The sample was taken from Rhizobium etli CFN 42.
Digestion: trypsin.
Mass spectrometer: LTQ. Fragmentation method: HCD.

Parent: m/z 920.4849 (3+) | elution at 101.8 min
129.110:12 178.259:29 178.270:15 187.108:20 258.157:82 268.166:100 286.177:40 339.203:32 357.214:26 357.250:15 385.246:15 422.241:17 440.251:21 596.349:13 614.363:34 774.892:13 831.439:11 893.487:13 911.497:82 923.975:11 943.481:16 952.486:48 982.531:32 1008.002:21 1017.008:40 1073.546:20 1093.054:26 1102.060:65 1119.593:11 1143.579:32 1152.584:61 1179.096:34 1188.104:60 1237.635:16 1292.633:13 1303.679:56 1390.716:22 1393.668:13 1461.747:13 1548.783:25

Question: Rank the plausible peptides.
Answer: VSVVATGLEGNALSASPSHAPAEPIQTR
Probability correct: 0.99

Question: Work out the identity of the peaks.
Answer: 187.108 -> b2; 258.157 -> y2-H2O; 268.166 -> b3-H2O; 286.177 -> b3; 339.203 -> internal PIQ; 357.214 -> internal SVVA; 357.250 -> a4; 385.246 -> b4; 440.251 -> internal PIQT; 774.892 -> y15(2+); 831.439 -> y16(2+); 893.487 -> y8-H2O; 911.497 -> y8; 923.975 -> y18(2+); 943.481 -> y19-H2O(2+); 952.486 -> y19(2+); 982.531 -> y9; 1008.002 -> y20-H2O(2+); 1017.008 -> y20(2+); 1073.546 -> b23(2+); 1093.054 -> y22-H2O(2+); 1102.060 -> y22(2+); 1119.593 -> y10; 1143.579 -> y23-H2O(2+); 1152.584 -> y23(2+); 1179.096 -> y24-H2O(2+); 1188.104 -> y24(2+); 1237.635 -> y25(2+); 1303.679 -> y12; 1390.716 -> y13; 1461.747 -> y14; 1548.783 -> y15

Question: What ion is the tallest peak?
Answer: For m/z 268.166, the assignment is b3-H2O: the first 3 residues (VSV), charge 1+ after loss of water.

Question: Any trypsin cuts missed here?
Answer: Count: 0.

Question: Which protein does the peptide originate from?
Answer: Cell division protein FtsZ (ftsZ-1, A0AAN1EKC9), residues 310 to 337.

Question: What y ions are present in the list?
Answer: y8, y9, y10, y12, y13, y14, y15, y16, y18, y19, y20, y22, y23, y24 and y25.